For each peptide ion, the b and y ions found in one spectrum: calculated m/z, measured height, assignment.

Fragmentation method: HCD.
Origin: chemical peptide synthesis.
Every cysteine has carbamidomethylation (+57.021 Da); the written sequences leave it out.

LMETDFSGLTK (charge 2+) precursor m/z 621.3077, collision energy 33
147.113;70 <y1>
245.132;370 <b2>
248.160;160 <y2>
361.245;60 <y3>
374.174;70 <b3>
418.266;190 <y4>
505.298;250 <y5>
652.366;320 <y6>
767.393;260 <y7>
868.441;589 <y8>
997.484;999 <y9>
1128.524;250 <y10>

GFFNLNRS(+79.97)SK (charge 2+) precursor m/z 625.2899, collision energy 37
147.113;999 <y1>
205.097;589 <b2>
352.166;220 <b3>
671.287;170 <y5>
849.437;190 <b7>

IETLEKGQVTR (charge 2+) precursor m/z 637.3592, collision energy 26
175.119;70 <y1>
243.134;250 <b2>
276.167;40 <y2>
344.182;240 <b3>
375.235;20 <y3>
457.266;30 <b4>
465.772;60 <y8^2+>
503.294;30 <y4>
516.296;999 <y9^2+>
560.315;470 <y5>
580.817;300 <y10^2+>
586.308;100 <b5>
688.410;360 <y6>
714.403;30 <b6>
771.425;20 <b7>
817.453;340 <y7>
930.537;150 <y8>
1031.584;310 <y9>

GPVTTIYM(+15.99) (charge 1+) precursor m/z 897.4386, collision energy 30
155.081;260 <b2>
166.053;260 <y1>
254.150;310 <b3>
329.117;999 <y2>
355.198;320 <b4>
442.201;130 <y3>
456.245;220 <b5>
569.329;230 <b6>
644.296;100 <y5>

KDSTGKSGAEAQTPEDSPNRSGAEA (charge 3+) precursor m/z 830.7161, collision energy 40
219.098;40 <y2>
244.129;170 <b2>
481.233;50 <b10^2+>
516.751;50 <b11^2+>
590.289;80 <y6>
615.273;140 <y12^2+>
617.325;190 <b6>
631.305;70 <b13^2+>
704.332;100 <y7>
801.385;500 <y8>
832.416;100 <b9>
888.417;999 <y9>
961.458;120 <b10>
1003.444;430 <y10>
1032.496;130 <b11>
1132.487;260 <y11>
1160.554;60 <b12>
1229.539;779 <y12>
1330.587;80 <y13>

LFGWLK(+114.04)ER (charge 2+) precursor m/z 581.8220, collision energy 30
175.119;120 <y1>
261.160;220 <b2>
304.162;60 <y2>
318.181;120 <b3>
423.235;100 <y5^2+>
451.746;70 <y6^2+>
525.280;190 <y7^2+>
546.299;300 <y3>
659.383;400 <y4>
845.463;160 <y5>
902.484;999 <y6>
1049.553;150 <y7>

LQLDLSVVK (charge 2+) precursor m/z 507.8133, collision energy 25
147.113;40 <y1>
242.150;549 <b2>
246.181;50 <y2>
345.250;20 <y3>
355.234;50 <b3>
432.282;50 <y4>
451.271;90 <y8^2+>
470.261;20 <b4>
545.366;60 <y5>
660.393;210 <y6>
773.477;999 <y7>
901.535;70 <y8>

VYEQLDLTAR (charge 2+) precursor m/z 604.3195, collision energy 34
175.119;190 <y1>
246.156;110 <y2>
263.139;400 <b2>
347.204;240 <y3>
392.182;70 <b3>
460.288;669 <y4>
520.240;20 <b4>
575.315;639 <y5>
688.399;629 <y6>
816.457;629 <y7>
945.500;999 <y8>
1108.563;220 <y9>

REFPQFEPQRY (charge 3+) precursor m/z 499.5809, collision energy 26
182.081;40 <y1>
265.640;60 <b4^2+>
282.150;230 <y4^2+>
286.151;30 <b2>
329.669;120 <b5^2+>
338.182;40 <y2>
403.203;50 <b6^2+>
433.219;380 <b3>
466.241;110 <y3>
467.725;20 <b7^2+>
530.272;20 <b4>
532.762;20 <y8^2+>
563.294;999 <y4>
658.331;549 <b5>
692.336;150 <y5>
805.399;180 <b6>
839.405;260 <y6>
934.442;90 <b7>

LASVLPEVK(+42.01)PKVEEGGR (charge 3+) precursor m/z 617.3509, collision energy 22
185.128;100 <b2>
272.160;30 <b3>
371.229;60 <b4>
484.313;70 <b5>
521.288;10 <y9^2+>
683.870;999 <y12^2+>
740.412;320 <y13^2+>
789.946;100 <y14^2+>
833.462;529 <y15^2+>
868.981;80 <y16^2+>

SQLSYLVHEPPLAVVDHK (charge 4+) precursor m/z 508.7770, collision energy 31
147.113;140 <y1>
216.098;999 <b2>
249.637;100 <y4^2+>
284.172;619 <y2>
299.171;140 <y5^2+>
329.182;80 <b3>
334.690;140 <y6^2+>
399.199;300 <y3>
439.758;60 <y8^2+>
488.285;160 <y9^2+>
498.267;699 <y4>
529.269;140 <b9^2+>
577.796;120 <b10^2+>
597.336;539 <y5>
621.336;180 <y11^2+>
668.373;799 <y6>
670.870;160 <y12^2+>
727.412;120 <y13^2+>
781.457;180 <y7>
808.943;120 <y14^2+>
852.459;260 <y15^2+>
878.509;100 <y8>
975.562;519 <y9>
1057.531;100 <b9>
1104.605;180 <y10>